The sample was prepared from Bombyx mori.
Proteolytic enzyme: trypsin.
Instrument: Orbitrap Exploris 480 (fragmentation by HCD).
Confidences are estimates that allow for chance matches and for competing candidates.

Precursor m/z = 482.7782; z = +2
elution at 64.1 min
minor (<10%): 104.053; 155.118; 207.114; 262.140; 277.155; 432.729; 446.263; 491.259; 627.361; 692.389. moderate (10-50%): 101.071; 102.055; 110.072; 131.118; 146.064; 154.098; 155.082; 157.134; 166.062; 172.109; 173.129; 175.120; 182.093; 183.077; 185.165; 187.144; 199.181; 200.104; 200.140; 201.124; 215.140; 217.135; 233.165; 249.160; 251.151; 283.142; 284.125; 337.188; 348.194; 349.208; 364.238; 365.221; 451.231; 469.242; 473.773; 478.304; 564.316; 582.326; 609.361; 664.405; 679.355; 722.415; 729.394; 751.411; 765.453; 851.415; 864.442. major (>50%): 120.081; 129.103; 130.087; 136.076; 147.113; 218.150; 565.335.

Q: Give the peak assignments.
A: 101.07 (a1+); 120.08 (F immonium); 129.10 (y1-H2O+); 130.09 (y1-NH3+); 147.11 (y1+); 172.11 (a2+); 182.09 (b2-H2O+); 183.08 (b2-NH3+); 200.10 (b2+); 200.14 (y2-H2O+); 201.12 (y2-NH3+); 218.15 (y2+); 283.14 (b3-H2O+); 284.13 (b3-NH3+); 348.19 (y3-NH3+); 365.22 (y3+); 469.24 (b5-H2O+); 473.77 (prec-H2O++); 478.30 (y4+); 565.34 (y5+); 582.33 (b6-H2O+); 664.41 (y6+); 729.39 (b7-H2O+); 765.45 (y7+)

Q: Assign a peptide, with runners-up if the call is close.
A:
- QATVSLFAK (secure)

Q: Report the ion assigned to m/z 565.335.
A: m/z 565.335, ion y5+, the last 5 residues (SLFAK), charge 1+.

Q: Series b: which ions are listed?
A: b2.